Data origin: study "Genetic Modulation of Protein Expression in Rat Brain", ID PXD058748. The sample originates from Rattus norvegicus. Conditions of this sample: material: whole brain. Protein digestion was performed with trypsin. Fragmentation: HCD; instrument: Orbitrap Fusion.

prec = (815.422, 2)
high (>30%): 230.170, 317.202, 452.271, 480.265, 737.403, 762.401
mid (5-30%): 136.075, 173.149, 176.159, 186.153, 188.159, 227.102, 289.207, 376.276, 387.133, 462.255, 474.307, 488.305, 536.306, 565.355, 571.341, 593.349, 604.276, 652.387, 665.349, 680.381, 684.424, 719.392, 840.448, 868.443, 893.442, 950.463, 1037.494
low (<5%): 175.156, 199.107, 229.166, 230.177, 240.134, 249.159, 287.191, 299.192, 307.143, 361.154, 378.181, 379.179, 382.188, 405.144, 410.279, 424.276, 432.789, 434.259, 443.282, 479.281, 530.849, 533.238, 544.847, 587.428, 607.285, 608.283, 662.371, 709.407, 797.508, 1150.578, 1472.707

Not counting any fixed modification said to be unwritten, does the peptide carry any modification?
Yes. What should be reported: a TMT 6/10/11-plex tag on the N-terminus, carbamidomethylation on C9 and a TMT 6/10/11-plex tag on K10.

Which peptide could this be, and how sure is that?
[+229.1629]-SYLSGMPEC[+57.0215]K[+229.1629], 99%

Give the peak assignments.
mz,ion
376.28,y1
536.31,y2
665.35,y3
762.40,y4
893.44,y5
950.46,y6
1037.49,y7
1150.58,y8
317.20,b1
480.27,b2
593.35,b3
680.38,b4
737.40,b5
868.44,b6
462.26,b2-H2O
662.37,b4-H2O
719.39,b5-H2O
289.21,a1
452.27,a2
565.36,a3
652.39,a4
709.41,a5
840.45,a6
199.11,int. PE-CO
227.10,int. PE
387.13,int. PEC[+57.0215]
136.08,Y immonium
230.17,cleaved tag

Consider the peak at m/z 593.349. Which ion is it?
The signal at m/z 593.349 corresponds to b3, namely the first 3 residues (SYL), charge 1+.

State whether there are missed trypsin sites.
None were missed.